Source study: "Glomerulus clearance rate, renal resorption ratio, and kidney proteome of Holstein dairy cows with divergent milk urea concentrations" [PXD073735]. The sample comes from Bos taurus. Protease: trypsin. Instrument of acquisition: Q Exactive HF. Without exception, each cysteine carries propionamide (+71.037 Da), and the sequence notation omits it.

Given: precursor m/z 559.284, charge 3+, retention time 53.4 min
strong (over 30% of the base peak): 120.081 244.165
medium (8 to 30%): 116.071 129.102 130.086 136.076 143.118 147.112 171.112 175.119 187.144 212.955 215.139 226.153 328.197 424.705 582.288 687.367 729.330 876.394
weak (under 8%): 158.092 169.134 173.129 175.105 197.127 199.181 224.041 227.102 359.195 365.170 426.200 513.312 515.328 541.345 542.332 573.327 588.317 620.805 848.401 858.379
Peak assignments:
147.112,y1 +K
244.165,y2 +P
359.195,y3 +D
573.327,y5 +TL
687.367,y6 +N
582.288,b5
729.330,b6 +M[Oxidation]
365.170,b6++
876.394,b7 +F
129.102,y1-H2O
130.086,y1-NH3
226.153,y2-H2O
858.379,b7-H2O
175.105,a2
848.401,a7
187.144,int(TI-CO)
197.127,int(TI-H2O)
215.139,int(TI)
120.081,imm(F)
Ranked matches:
1) TTIHEM[Oxidation]FLNTLDPK [confident, 99%]
Modified residues: oxidation on M6
Elemental formula: C74H118N18O24S
Matched intensity: 65%
Cleavages seen: 8 of 13
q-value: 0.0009
Source protein: Acyl-coenzyme A thioesterase 9, mitochondrial (ACOT9, Q3SWX2)
Location: 257-270
Taxon: Bos taurus
Order not shown by the fragments: T1-E5, T10-L11